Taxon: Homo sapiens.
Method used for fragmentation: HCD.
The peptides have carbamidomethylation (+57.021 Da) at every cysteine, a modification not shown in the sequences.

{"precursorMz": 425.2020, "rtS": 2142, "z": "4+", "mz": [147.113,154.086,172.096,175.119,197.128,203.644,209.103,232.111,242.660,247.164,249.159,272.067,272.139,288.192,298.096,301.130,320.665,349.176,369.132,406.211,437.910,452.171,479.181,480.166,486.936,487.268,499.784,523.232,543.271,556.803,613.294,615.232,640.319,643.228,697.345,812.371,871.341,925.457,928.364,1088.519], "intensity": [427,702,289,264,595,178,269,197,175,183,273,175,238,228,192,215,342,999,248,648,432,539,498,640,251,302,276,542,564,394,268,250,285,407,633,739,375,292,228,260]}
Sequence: IQCAHYIDGPHCVK
Estimated confidence: firm
Molecular formula: C73H112N22O21S2; Monoisotopic mass: 1696.7814 Da; Source protein: Epidermal growth factor receptor (EGFR, P00533); Protein positions: 580-593; Organism: Homo sapiens; Residues whose order the peaks leave open: I1-A4, C12-V13
What each peak is: 147.113 -> y1 +K; 406.211 -> y3 +CV; 543.271 -> y4 +H; 272.139 -> y4^2; 640.319 -> y5 +P; 320.665 -> y5^2; 697.345 -> y6 +G; 349.176 -> y6^2; 812.371 -> y7 +D; 925.457 -> y8 +I; 1088.519 -> y9 +Y; 613.294 -> y10^2 +H; 369.132 -> int(CAH); 452.171 -> int(GPHC)